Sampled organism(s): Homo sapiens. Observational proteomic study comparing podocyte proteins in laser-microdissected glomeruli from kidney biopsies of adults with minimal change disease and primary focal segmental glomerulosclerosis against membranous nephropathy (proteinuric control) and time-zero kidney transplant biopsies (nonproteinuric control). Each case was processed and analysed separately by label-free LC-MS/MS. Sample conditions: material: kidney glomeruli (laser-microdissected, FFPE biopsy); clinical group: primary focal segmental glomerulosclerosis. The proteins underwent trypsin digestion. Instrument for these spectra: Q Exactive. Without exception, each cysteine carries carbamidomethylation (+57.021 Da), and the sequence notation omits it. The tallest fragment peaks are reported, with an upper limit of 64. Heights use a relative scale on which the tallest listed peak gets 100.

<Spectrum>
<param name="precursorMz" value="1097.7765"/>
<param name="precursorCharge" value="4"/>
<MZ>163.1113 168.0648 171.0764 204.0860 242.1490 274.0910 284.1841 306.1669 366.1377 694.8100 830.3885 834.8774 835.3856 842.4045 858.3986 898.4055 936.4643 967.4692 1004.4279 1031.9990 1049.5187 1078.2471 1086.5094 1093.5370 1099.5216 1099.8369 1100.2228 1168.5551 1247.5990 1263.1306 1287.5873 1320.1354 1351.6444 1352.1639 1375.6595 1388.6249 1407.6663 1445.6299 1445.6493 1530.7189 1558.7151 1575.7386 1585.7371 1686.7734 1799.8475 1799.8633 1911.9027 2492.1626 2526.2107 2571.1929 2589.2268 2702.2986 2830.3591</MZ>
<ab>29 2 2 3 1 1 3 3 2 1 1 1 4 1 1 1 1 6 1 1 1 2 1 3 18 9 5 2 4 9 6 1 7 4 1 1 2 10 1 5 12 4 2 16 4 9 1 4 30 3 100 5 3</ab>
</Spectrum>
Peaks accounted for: 967.4692 y16++; 2492.1626 y22+; 2589.2268 y23+ +P; 2702.2986 y24+ +L; 1351.6444 y24++; 2830.3591 y25+ +Q; 1388.6249 b13+; 694.8100 b13++; 1445.6299 b14+ +G; 1558.7151 b15+ +I; 1686.7734 b16+ +Q; 1799.8633 b17+ +L; 1320.1354 b26++; 1575.7386 y12-H2O+; 1086.5094 y18-H2O++; 2571.1929 y23-H2O+; 834.8774 b16-H2O++; 835.3856 b16-NH3++; 1530.7189 a15+; 242.1490 internal IQ
Best match: TPFVTHPGYDTGN(deam)GIQLPGTSGQQPSVGQQM(ox)IFEEHGFRR, very low, 35% or TPFVTHPGYDTGN(deam)GIQLPGTSGQQP(ox)SVGQQMIFEEHGFRR, very low, 15%
Localization is not certain.